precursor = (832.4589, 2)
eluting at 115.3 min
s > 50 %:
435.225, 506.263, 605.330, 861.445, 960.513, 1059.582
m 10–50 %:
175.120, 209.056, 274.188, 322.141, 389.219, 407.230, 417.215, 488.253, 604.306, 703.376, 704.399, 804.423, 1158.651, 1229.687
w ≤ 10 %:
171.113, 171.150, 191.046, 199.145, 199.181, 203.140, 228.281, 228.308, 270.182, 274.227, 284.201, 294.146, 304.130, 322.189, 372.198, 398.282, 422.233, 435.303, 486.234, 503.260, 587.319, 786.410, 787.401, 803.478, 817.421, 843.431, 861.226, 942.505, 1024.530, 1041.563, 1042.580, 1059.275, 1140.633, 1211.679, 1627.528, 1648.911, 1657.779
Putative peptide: EGLIAVVVGTVTNDVR with a sodium ion in place of a proton (+21.982 Da); the site is not settled - 90%
Protein: Large ribosomal subunit protein eL18 (RpL18, Q5UAS1)
Taxon: Bombyx mori
Precursor neutral mass: 1662.903 Da
Peaks accounted for: y1+ +R at 175.12, y2+ +V at 274.19, y3+ +D at 389.22, y4+ +N at 503.26, y5+ +T at 604.31, y6+ +V at 703.38, y7+ +T at 804.42, y8+ +G at 861.45, y9+ +V at 960.51, y10+ +V at 1059.58, y11+ +V at 1158.65, y12+ +A at 1229.69, b2+ +E(+21.98)G at 209.06, b3+ +L at 322.14, b4+ +I at 435.23, b5+ +A at 506.26, b6+ +V at 605.33, b7+ +V at 704.40, y4-NH3+ at 486.23, y7-H2O+ at 786.41, y7-NH3+ at 787.40, y8-H2O+ at 843.43, y9-H2O+ at 942.51, y10-H2O+ at 1041.56, y11-H2O+ at 1140.63, y12-H2O+ at 1211.68, b2-H2O+ at 191.05, b3-H2O+ at 304.13, b4-H2O+ at 417.22, b5-H2O+ at 488.25, b6-H2O+ at 587.32, a3+ at 294.15, a4+ at 407.23, internal GL at 171.11, internal VV-CO at 171.15, internal VV at 199.15, internal AVV at 270.18

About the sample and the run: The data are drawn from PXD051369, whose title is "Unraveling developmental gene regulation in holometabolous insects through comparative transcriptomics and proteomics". Taxonomy: Bombyx mori. Sample conditions: material: whole animal; time: pupa, day 3 post-pupation; stage: pupa. The protease used was trypsin. The instrument was Orbitrap Exploris 480, and the fragmentation method was HCD.